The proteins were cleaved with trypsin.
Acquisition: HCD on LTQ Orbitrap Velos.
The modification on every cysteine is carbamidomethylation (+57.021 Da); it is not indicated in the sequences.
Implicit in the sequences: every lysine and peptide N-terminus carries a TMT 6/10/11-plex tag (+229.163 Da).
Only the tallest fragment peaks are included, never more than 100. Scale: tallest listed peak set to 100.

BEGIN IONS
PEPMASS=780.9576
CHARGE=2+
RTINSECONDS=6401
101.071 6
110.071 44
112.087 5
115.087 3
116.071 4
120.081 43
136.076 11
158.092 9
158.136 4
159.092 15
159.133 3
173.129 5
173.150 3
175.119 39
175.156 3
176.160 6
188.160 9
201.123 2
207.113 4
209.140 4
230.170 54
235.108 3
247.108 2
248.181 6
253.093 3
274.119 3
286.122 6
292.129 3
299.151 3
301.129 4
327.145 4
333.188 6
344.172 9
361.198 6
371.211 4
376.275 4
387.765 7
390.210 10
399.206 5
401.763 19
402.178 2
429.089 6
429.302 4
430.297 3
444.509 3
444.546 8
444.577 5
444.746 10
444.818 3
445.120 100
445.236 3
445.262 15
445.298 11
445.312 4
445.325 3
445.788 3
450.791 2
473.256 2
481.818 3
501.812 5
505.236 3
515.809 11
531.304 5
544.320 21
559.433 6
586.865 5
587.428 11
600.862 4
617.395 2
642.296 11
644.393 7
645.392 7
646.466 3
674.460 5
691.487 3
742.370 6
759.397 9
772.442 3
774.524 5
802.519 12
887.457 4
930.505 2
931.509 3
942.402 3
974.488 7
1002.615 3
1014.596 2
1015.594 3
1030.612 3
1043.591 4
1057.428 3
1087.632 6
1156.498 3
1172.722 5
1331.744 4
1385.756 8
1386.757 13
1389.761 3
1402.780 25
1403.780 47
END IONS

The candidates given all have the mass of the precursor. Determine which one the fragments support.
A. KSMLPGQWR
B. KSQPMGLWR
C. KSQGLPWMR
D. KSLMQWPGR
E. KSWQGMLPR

B; KSQPMGLWR. The number of matched b and y ions is 7 for A, 14 for B, 7 for C, 5 for D and 5 for E.

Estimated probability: 99%
Marked peaks: 230.170 (cleaved tag) | 175.119 (y1) | 544.320 (b6^2) | 159.092 (immonium W) | 802.519 (b3) | 515.809 (b5^2) | 587.428 (b1) | 344.172 (y2-NH3) | 759.397 (y6) | 158.092 (y1-NH3) | 974.488 (y8) | 361.198 (y2) | 559.433 (a1) | 286.122 (internal PMG) | 101.071 (immonium Q) | 1087.632 (b6) | 742.370 (y6-NH3) | 774.524 (a3) | 531.304 (y4) | 674.460 (b2) | 399.206 (internal PMGL) | 112.087 (immonium R-NH3) | 887.457 (y7) | 600.862 (b7^2) | 1030.612 (b5) | 1002.615 (a5) | 646.466 (a2) | 772.442 (p-NH3^2)